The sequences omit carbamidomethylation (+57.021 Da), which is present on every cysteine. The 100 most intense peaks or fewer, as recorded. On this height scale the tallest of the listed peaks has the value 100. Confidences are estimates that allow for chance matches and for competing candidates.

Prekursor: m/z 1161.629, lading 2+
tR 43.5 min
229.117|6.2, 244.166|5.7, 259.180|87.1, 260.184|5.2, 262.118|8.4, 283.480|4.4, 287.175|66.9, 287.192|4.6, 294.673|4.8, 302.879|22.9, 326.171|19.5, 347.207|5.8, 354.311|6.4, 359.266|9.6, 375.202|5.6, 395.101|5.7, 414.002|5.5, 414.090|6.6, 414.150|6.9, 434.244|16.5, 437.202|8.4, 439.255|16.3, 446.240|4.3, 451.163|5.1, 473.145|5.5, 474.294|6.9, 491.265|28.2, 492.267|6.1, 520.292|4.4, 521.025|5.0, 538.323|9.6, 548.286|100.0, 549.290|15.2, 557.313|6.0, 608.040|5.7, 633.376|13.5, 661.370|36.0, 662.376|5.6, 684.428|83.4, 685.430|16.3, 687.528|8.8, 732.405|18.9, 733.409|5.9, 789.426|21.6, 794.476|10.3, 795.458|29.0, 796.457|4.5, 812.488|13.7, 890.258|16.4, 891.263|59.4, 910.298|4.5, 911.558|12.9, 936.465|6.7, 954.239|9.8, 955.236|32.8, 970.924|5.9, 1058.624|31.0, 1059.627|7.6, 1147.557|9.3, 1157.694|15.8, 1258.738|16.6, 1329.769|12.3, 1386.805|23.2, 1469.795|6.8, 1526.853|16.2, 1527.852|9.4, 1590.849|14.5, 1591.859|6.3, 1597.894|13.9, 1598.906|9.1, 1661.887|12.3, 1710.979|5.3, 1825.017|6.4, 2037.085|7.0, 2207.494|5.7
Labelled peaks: 359.266 y3 +LVK | 474.294 y4 +D | 684.428 y6 +PL | 812.488 y7 +Q | 911.558 y8 +V | 1058.624 y9 +F | 1157.694 y10 +V | 1258.738 y11 +T | 1329.769 y12 +A | 1386.805 y13 +G | 1590.849 y15 +GM[Oxidation] | 1661.887 y16 +A | 287.175 b2 +[Delta:H(2)C(2)]-FL | 434.244 b3 +F | 491.265 b4 +G | 548.286 b5 +G | 661.370 b6 +L | 732.405 b7 +A | 789.426 b8 +G | 936.465 b9 +M[Oxidation] | 794.476 y7-H2O | 795.458 y7-NH3 | 1526.853 y15-CH4SO | 1597.894 y16-CH4SO | 1710.979 y17-CH4SO | 1825.017 y19-CH4SO | 1147.557 b12-H2O | 259.180 a2 | 520.292 a5 | 633.376 a6 | 229.117 int. LD | 262.118 int. FGG | 326.171 int. PLD | 375.202 int. FVQ | 439.255 int. PLDL | 538.323 int. PLDLV | 260.184 a2 isotope | 492.267 b4 isotope | 549.290 b5 isotope | 662.376 b6 isotope | 685.430 y6 isotope | 733.409 b7 isotope | 796.457 y7-NH3 isotope | 1059.627 y9 isotope | 1527.852 y15-CH4SO isotope | 1591.859 y15 isotope | 1598.906 y16-CH4SO isotope
Leading candidate: [Delta:H(2)C(2)]-FLFGGLAGM[Oxidation]GATVFVQPLDLVK (90%)
Modifications: an acetaldehyde adduct on the N-terminus and oxidation on M9 | Theoretical neutral mass: 2321.2494 Da | Matched intensity: 77% | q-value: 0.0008 | Source protein: Mitochondrial 2-oxoglutarate/malate carrier protein (Slc25a11, Q9CR62) | Protein positions: 25-46 | Observed mass: 2321.243 Da | Residues whose order the peaks leave open: F1-L2, P17-L18, L20-K22

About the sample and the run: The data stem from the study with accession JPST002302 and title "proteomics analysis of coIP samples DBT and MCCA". The sample was prepared from Mus musculus. Sample conditions: genotype: wild type; treatment: anti-MCCA antibody pull-down. Protein cleavage by trypsin. Mass spectrometer Q Exactive, fragmentation HCD.